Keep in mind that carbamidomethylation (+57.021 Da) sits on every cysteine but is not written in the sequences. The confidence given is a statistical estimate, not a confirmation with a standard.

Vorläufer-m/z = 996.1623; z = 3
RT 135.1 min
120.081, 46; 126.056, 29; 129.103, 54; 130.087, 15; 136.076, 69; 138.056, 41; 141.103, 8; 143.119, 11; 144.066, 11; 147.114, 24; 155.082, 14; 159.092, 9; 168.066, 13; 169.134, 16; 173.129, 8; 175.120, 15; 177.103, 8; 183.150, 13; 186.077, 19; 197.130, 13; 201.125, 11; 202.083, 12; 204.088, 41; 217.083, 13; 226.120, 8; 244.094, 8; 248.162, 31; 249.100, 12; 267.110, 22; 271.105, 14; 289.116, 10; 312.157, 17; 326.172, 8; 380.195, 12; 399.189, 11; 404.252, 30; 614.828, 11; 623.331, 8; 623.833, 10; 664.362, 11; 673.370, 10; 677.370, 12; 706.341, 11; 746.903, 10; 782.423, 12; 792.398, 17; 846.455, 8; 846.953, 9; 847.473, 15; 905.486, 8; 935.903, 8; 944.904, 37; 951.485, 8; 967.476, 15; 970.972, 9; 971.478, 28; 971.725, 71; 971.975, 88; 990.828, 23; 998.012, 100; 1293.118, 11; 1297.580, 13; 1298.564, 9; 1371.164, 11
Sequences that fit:
- EHLEKPIPVDSVFAQDEM(+15.99)IDCIGVTK	probable
Modifications: oxidation on M18
Monoisotopic mass: 2985.4464 Da
Precursor mass error: +6.3 ppm
Matched intensity: 25%
Bonds covered: 10 of 25
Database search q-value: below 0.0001
Protein: Ribosomal protein L3 (RpL3, Q5UAT8)
Position in protein: 199-224
Organism: Bombyx mori
Residues the ladder does not order: E1-H2, E4-I7, P8-S11, V12-M18, C21-I22, G23-V24
Peak identities: 120.081 = immonium F, 129.103 = y1-H2O, 130.087 = y1-NH3, 147.114 = y1, 248.162 = y2, 249.100 = b2-H2O, 267.110 = b2, 380.195 = b3, 404.252 = y4, 623.331 = b11²⁺, 623.833 = b11²⁺ isotope, 677.370 = y6, 792.398 = y7, 847.473 = b7, 905.486 = y8

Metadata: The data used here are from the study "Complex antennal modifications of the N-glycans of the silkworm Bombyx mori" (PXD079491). Material from Bombyx mori was analysed. Recorded for this sample: extract: HILIC glycopeptide enrichment, trypsin in-solution digest. Digestion was done with trypsin. Acquisition: HCD on Q Exactive HF.